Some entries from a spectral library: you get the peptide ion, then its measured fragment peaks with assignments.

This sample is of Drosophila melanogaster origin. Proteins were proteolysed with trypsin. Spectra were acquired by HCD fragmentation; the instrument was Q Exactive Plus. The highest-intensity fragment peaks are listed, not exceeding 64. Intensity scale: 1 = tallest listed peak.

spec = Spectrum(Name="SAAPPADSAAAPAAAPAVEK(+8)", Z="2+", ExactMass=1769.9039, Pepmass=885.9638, mz=[141.103,155.127,159.077,169.097,230.114,266.149,268.129,284.171,327.167,381.177,397.208,452.215,468.210,495.256,521.237,539.247,551.329,610.284,622.366,681.322,693.402,697.314,722.880,750.340,752.359,762.402,768.353,770.906,771.407,806.926,823.457,839.392,842.509,860.493,861.493,892.416,910.427,932.530,991.485,1003.568,1074.605,1161.637,1276.664,1347.703,1444.755,1541.808], rel_int=[0.01,0.01,0.02,0.02,0.03,0.03,0.01,0.02,0.02,0.08,0.01,0.01,0.01,0.01,0.01,0.02,0.12,0.03,0.03,0.04,0.01,0.02,0.01,0.01,0.02,0.03,0.02,0.04,1.00,0.05,0.02,0.03,0.02,0.01,0.18,0.01,0.04,0.07,0.03,0.06,0.03,0.05,0.03,0.01,0.08,0.02], label=["internal-AP-CO","y1","b2","internal-AP","b3","internal-APP","","y2","b4","internal-PPAD","internal-PAVE","","internal-PPADS","b6","","internal-PPADSA","y5","b7","y6","","y7","b8","y16(2+)","b9-H2O","","y17-H2O(2+)","b9","","y17(2+)","y18(2+)","","b10","","","y9","b11-H2O","b11","y10","","y11","y12","y13","y14","y15","y16","y17"])
Probability: 0.99

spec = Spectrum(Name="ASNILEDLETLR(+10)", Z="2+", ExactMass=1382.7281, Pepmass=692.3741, mz=[97.240,98.383,110.948,131.082,159.077,183.113,185.128,185.165,200.139,201.124,202.082,204.134,211.108,213.160,215.139,228.134,243.134,245.125,255.109,273.119,298.212,315.167,317.219,326.135,340.198,341.182,341.217,342.203,344.145,358.209,368.193,386.204,397.244,399.259,413.774,430.302,454.266,457.230,471.292,481.277,482.260,499.287,512.274,528.302,543.387,625.354,628.332,641.386,755.411,756.413,826.540,867.443,884.455,885.455,941.567,980.529,997.537,998.539,1008.523,1040.635,1111.623,1169.678,1225.669,1323.668], rel_int=[0.03,0.04,0.05,0.03,0.04,0.03,0.06,0.31,0.17,0.04,0.05,0.04,0.02,0.28,0.03,0.07,0.07,0.03,0.09,0.45,0.04,0.05,0.05,0.03,0.02,0.07,0.02,0.14,0.03,0.31,0.03,0.27,0.02,0.08,0.03,0.03,0.07,0.02,0.05,0.02,0.03,0.06,0.02,0.10,0.04,0.02,0.02,0.15,0.02,0.26,0.19,0.04,0.03,0.63,0.13,0.02,0.06,1.00,0.02,0.10,0.12,0.12,0.03,0.02], label=["","","","a2","b2","","y1","","internal-NI-CO","","internal-SN","","","","internal-TL","internal-NI","internal-LE","a3","b3-H2O","b3","y2","internal-SNI","","","","","internal-NIL","","","a4","b4-H2O","b4","","y3","","","","","a5","b5-H2O","b5-NH3","b5","","y4","","","b6","y5","","y6","","y7-H2O","","y7","","y8-H2O","","y8","","","y9","","y10",""])
Probability: 0.99